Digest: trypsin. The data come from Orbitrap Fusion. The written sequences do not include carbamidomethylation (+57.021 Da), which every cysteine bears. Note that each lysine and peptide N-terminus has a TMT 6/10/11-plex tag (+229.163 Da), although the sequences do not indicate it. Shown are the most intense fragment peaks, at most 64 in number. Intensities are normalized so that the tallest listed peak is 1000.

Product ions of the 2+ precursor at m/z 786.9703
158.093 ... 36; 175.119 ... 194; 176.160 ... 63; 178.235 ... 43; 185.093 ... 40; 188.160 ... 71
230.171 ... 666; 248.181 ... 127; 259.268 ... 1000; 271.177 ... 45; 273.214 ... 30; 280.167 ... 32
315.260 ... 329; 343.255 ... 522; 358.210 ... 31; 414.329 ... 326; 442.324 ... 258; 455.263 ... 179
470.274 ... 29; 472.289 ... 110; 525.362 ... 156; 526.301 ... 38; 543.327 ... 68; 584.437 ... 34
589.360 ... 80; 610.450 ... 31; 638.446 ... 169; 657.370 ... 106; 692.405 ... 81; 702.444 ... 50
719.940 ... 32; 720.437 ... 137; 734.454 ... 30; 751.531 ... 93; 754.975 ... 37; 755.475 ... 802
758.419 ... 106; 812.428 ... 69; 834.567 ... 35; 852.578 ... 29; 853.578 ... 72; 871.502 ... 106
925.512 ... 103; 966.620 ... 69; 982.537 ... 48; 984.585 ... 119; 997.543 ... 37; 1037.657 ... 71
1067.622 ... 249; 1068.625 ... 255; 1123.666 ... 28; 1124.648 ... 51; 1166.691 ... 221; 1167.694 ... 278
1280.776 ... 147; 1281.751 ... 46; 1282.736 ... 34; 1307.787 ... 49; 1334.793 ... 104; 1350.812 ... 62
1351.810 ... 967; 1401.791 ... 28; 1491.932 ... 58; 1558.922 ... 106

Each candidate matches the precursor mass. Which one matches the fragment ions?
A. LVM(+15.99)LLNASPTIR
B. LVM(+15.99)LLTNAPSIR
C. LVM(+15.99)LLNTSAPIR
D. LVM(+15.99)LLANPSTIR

Choice B, LVM(+15.99)LLTNAPSIR. Matched b and y ions by option: 8 for A, 11 for B, 9 for C and 8 for D.

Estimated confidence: 0.99
Matched peaks:
- y_1-NH3, 158.093
- y_1, 175.119
- tag ion, 230.171
- y_2-NH3, 271.177
- a_1, 315.260
- b_1, 343.255
- y_3-NH3, 358.210
- a_2, 414.329
- b_2, 442.324
- y_4-NH3, 455.263
- y_4, 472.289
- b_3-CH4SO, 525.362
- y_5-NH3, 526.301
- y_5, 543.327
- b_3, 589.360
- b_4-CH4SO, 638.446
- y_6, 657.370
- b_4, 702.444
- b_5-CH4SO, 751.531
- parent-CH4SO 2+, 754.975
- y_7, 758.419
- b_6-CH4SO, 852.578
- y_8, 871.502
- b_7-CH4SO, 966.620
- y_9, 984.585
- b_8-CH4SO, 1037.657
- y_10-CH4SO, 1067.622
- y_10-CH4SO isotope, 1068.625
- y_11-CH4SO, 1166.691
- y_11-CH4SO isotope, 1167.694